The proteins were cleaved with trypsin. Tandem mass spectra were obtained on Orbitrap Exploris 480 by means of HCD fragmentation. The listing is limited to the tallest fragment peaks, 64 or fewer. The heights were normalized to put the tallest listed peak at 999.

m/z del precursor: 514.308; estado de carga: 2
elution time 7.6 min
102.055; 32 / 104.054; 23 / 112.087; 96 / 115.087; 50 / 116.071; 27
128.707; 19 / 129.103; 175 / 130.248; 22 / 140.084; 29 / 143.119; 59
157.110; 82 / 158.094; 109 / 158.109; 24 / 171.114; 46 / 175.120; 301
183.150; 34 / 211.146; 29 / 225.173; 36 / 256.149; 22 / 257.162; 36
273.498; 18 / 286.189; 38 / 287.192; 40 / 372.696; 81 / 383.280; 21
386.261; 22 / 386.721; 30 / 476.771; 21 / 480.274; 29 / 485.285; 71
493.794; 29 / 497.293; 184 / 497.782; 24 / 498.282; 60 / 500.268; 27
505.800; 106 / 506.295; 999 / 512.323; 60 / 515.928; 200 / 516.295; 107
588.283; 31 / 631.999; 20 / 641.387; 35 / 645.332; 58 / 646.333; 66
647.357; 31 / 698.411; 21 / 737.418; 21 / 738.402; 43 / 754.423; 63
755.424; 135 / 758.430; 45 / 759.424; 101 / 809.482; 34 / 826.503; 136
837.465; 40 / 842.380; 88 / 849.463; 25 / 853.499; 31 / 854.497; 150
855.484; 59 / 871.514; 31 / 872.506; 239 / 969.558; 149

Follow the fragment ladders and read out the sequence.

The precursor m/z of 514.308 at charge 2+ translates to a neutral mass of 1026.601 Da.

y ladder as read from the C-terminus, with water plus a proton (19.018) as the base:
y1 175.120: +156.102 = R
y(n) 516.295: +341.175 = a stretch that the mass alone does not identify
y(n) 645.332: +129.037 = E
y(n) 758.430: +113.098 = L/I
y(n) 871.514: +113.084 = L/I
Subtract the last y ion from the whole peptide (MH+): 156.09 = R

From the N-terminus, the b series, with one proton (1.007) as its origin:
b(n) 383.280: +382.273 = a stretch that the mass alone does not identify
b(n) 512.323: +129.043 = E
b(n) 754.423: +242.100 = perhaps N + Q (order unknown)
b(n) 853.499: +99.076 = V
From the final b ion to the whole peptide (MH+ minus water): 156.10 = R

So far the sequence reads RLLE<gap 242.100>VR, with masses in place of the unread parts. I and L are not distinguished.

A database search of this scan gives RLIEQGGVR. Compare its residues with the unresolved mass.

242.100 = QGG (calculated 242.102)
The whole peptide comes to 1026.593 Da, against 1026.601 measured.

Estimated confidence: firm, 99%
Assigned peaks:
* 102.055 = imm(E)
* 112.087 = imm(R-NH3)
* 157.110 = y1-H2O+
* 158.094 = y1-NH3+
* 175.120 = y1+
* 257.162 = y2-NH3+
* 383.280 = b3+
* 505.800 = p-NH3++
* 512.323 = b4+
* 516.295 = y5+
* 645.332 = y6+
* 754.423 = b7+
* 758.430 = y7+
* 853.499 = b8+
* 854.497 = y8-NH3+
* 871.514 = y8+